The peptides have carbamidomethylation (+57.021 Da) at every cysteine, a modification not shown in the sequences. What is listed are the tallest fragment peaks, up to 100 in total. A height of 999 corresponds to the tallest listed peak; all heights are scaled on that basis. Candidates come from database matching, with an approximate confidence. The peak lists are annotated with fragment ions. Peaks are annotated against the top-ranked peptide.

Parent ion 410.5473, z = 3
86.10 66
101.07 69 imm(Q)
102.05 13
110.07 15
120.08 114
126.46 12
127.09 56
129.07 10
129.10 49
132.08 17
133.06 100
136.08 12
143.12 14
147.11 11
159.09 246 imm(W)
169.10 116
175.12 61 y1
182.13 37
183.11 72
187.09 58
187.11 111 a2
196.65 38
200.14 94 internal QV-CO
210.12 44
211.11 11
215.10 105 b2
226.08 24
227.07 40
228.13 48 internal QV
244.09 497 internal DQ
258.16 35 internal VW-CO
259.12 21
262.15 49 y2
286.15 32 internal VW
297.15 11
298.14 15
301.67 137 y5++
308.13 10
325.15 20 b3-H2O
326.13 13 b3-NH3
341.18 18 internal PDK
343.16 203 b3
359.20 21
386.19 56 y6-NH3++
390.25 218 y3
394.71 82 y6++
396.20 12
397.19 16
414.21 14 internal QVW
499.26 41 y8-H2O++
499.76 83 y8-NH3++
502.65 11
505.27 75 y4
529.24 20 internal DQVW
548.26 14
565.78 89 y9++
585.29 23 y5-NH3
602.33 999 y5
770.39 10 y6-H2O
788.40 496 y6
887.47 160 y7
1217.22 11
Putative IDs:
* VDQVWPDKSR 0.99
Modifications: none | Formula: C54H84N16O17 | Theoretical neutral mass: 1228.6200 Da | Mass error: +0.0 ppm | Share of listed intensity explained: 79% | Backbone bonds with an ion: 9 of 9 | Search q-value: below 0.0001

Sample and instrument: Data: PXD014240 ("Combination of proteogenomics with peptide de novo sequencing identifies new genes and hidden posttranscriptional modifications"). This sample is of Sordaria macrospora origin. Recorded for this sample: strain: R19027 (wild type); genotype: wild type; genome: PRJNA391581; material: mycelium; time: 7 days; medium: BMM liquid medium; method: trypsin digestion, pH 8. The digesting enzyme was trypsin.